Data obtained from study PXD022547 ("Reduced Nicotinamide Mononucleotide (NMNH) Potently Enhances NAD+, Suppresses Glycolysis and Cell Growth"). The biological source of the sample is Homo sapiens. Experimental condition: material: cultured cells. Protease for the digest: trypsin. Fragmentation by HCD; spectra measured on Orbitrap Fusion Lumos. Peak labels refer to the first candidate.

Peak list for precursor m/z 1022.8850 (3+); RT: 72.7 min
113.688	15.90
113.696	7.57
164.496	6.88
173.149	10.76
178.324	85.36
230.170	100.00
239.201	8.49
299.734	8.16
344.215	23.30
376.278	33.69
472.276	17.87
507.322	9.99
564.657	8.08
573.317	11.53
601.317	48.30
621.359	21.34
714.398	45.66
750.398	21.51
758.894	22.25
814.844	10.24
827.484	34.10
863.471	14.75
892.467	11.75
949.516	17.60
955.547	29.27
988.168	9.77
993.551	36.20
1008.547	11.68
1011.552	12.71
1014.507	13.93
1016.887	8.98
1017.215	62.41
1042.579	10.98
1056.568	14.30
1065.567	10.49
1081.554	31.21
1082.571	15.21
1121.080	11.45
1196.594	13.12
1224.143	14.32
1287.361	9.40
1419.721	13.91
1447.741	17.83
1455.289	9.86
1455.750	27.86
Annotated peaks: {"230.170": "intact tag", "344.215": "b1", "376.278": "y1", "472.276": "b2", "507.322": "y2", "573.317": "a3", "601.317": "b3", "621.359": "y3", "714.398": "b4", "750.398": "y4", "827.484": "b5", "863.471": "y5", "892.467": "y11^2+", "955.547": "b6", "993.551": "b13^2+", "1016.887": "parent-18^3+", "1017.215": "parent-17^3+", "1042.579": "b7", "1056.568": "y14^2+", "1081.554": "y7", "1196.594": "y8"}
Peptide call: (tmt)-NQELLQSQLTEK(tmt)DSMIENMK(tmt) (confident, 99%)
PTMs: a TMT 6/10/11-plex tag on the N-terminus, a TMT 6/10/11-plex tag on K12 and a TMT 6/10/11-plex tag on K20 | Chemical formula: C122[13C]12H227N30[15N]3O43S2 | Calculated mass: 3065.6346 Da | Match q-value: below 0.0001 | Protein: General vesicular transport factor p115 (USO1, O60763) | Location: 745-764 | Organism: Homo sapiens | Residues the ladder does not order: Q8-L9, T10-K12, S14-M15